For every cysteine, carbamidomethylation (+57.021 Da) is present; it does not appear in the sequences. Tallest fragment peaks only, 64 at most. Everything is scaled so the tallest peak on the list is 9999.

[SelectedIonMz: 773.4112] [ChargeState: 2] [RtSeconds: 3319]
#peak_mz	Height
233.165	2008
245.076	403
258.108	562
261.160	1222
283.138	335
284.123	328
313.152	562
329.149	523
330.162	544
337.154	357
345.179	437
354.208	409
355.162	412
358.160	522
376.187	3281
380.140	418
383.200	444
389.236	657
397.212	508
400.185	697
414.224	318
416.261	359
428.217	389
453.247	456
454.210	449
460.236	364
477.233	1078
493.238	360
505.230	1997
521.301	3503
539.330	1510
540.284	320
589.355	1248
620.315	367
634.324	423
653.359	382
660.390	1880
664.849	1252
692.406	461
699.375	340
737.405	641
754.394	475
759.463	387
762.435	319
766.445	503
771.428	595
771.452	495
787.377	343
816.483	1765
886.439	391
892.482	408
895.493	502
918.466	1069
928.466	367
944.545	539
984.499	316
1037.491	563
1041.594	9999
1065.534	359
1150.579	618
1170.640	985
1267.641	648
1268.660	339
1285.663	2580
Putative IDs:
#1 FLDEPQGVASILEK [very high, 99%]
Monoisotopic mass: 1544.8086 Da; Error: -0.5 ppm; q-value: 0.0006; Measured neutral mass: 1544.808 Da; Termini: one end was not made by the enzyme
Explained peaks: y_10 at 1041.59, y_10^2 at 521.30, b_3 at 376.19, y_12 at 1285.66, a_2 at 233.17, b_4 at 505.23, y_6 at 660.39, y_8 at 816.48, y_5 at 589.36, b_2 at 261.16, a_4 at 477.23, y_11 at 1170.64, y_3 at 389.24, y_12-18 at 1267.64, y_9 at 944.55, internal-LDE at 358.16, internal-PQGVA at 453.25, y_12-18^2 at 634.32, internal-EPQ at 355.16, internal-DE at 245.08, b_8 at 886.44, y_7 at 759.46, internal-EPQ-18 at 337.15, internal-PQG at 283.14

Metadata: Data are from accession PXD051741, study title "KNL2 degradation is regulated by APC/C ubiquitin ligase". The sample originates from Arabidopsis thaliana. Conditions of this sample: extract: IgG bead affinity purification, in-gel tryptic digest. Proteolytic enzyme: trypsin. Analysis was carried out on maXis.